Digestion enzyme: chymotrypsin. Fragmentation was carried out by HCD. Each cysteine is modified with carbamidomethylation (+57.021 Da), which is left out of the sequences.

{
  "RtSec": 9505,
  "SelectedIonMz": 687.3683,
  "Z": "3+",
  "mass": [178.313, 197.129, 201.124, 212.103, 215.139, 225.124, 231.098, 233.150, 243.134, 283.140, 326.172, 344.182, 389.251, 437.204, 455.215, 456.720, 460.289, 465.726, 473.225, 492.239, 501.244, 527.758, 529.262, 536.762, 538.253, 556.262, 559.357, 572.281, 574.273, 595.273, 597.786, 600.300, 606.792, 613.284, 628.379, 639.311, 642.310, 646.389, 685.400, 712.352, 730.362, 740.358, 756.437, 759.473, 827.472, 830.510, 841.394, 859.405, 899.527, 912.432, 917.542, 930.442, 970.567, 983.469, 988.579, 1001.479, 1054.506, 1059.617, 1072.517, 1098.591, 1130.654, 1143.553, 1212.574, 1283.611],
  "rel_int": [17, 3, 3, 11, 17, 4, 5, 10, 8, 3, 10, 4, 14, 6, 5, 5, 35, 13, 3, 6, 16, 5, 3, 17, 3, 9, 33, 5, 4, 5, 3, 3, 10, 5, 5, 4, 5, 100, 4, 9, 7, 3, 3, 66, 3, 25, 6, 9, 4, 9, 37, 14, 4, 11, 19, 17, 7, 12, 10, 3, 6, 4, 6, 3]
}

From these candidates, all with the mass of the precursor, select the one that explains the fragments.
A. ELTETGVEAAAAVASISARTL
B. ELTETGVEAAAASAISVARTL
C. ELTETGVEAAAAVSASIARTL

B

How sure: 0.99
Fragment matches: 201.124 IS internal | 215.139 a2 | 225.124 b2-H2O | 231.098 TE internal | 233.150 y2 | 243.134 b2 | 326.172 b3-H2O | 344.182 b3 | 389.251 y3 | 455.215 b4-H2O | 460.289 y4 | 473.225 b4 | 556.262 b5-H2O | 559.357 y5 | 574.273 b5 | 613.284 b6-H2O | 628.379 y6-H2O | 646.389 y6 | 712.352 b7-H2O | 730.362 b7 | 759.473 y7 | 830.510 y8 | 841.394 b8-H2O | 859.405 b8 | 899.527 y9-H2O | 912.432 b9-H2O | 917.542 y9 | 930.442 b9 | 970.567 y10-H2O | 983.469 b10-H2O | 988.579 y10 | 1001.479 b10 | 1054.506 b11-H2O | 1059.617 y11 | 1072.517 b11 | 1130.654 y12 | 1143.553 b12 | 1212.574 b13-H2O | 1283.611 b14-H2O